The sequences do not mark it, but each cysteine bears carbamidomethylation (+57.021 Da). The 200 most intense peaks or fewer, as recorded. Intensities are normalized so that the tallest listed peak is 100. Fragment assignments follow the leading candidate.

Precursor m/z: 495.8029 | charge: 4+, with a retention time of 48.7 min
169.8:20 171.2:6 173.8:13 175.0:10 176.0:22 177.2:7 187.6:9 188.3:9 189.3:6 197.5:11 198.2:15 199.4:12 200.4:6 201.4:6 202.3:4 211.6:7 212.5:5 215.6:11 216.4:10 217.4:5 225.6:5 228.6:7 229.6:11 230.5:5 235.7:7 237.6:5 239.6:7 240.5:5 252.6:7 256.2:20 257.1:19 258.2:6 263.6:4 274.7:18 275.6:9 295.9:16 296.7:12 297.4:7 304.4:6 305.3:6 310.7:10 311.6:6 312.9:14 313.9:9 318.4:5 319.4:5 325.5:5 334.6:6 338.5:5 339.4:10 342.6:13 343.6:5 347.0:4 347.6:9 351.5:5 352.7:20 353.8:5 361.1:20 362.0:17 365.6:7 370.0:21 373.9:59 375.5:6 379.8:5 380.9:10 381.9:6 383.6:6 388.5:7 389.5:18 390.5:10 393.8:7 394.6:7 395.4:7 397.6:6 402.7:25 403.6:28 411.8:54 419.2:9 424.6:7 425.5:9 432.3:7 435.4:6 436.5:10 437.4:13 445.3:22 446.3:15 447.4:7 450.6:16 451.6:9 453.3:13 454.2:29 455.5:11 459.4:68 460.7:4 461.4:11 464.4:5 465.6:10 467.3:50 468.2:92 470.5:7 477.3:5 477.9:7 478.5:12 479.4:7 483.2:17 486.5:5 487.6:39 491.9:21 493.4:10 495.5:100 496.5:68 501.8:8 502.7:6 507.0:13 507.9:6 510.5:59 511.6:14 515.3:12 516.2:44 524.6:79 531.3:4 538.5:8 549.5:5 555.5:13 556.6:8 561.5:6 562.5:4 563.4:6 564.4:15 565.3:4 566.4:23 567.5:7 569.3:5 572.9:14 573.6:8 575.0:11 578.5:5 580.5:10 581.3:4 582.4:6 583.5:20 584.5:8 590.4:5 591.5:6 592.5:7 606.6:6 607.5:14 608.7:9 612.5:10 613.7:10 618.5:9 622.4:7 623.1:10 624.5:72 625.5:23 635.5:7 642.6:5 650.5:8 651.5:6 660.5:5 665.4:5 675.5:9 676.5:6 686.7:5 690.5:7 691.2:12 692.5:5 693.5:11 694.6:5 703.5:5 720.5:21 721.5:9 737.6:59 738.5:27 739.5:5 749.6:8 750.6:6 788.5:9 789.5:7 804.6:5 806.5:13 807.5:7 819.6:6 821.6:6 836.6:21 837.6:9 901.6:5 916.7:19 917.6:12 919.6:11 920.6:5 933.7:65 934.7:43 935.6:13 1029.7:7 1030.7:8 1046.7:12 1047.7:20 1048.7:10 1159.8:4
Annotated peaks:
| m/z | ion |
|---|---|
| 510.5 | y4 |
| 624.5 | y5 |
| 737.6 | y6 |
| 836.6 | y7 |
| 933.7 | y8 |
| 467.3 | y8++ |
| 1046.7 | y9 |
| 1159.8 | y10 |
| 583.5 | b5 |
| 720.5 | b6 |
| 821.6 | b7 |
| 468.2 | b8++ |
| 1047.7 | b9 |
| 524.6 | b9++ |
| 493.4 | y4-NH3 |
| 607.5 | y5-NH3 |
| 566.4 | b5-NH3 |
| 703.5 | b6-NH3 |
| 580.5 | y10++ or y15+++ |
| 916.7 | b8-H2O or y8-NH3 |
| 511.6 | y4 isotope |
| 567.5 | b5-NH3 isotope |
| 584.5 | b5 isotope |
| 625.5 | y5 isotope |
| 721.5 | b6 isotope |
| 738.5 | y6 isotope |
| 837.6 | y7 isotope |
| 1048.7 | b9 isotope |
Proposed peptide: KLNNIHTILPVLNHVVR
Assignment confidence: high
Chemical formula: C90H154N28O22 | Calculated mass: 1979.1792 Da | Precursor error: +1.6 ppm | Matched intensity: 28% | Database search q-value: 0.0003 | Source protein: Chaperonin HSP60, mitochondrial (HSP60, Q37683) | Organism: Trypanosoma brucei | Stretches of unproven order: K1-I5, H14-R17

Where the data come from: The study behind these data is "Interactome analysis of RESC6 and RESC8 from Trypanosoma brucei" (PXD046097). Taxonomy: Trypanosoma brucei. Experimental condition: strain: procyclic form 29-13; material: mitochondrial extract; extract: streptavidin pulldown of biotinylated proteins; genotype: RESC6-TurboID, RESC14 RNAi. Digestion enzyme: trypsin. These are HCD spectra acquired on Orbitrap Fusion Lumos. Fragment tolerance: 0.5 m/z.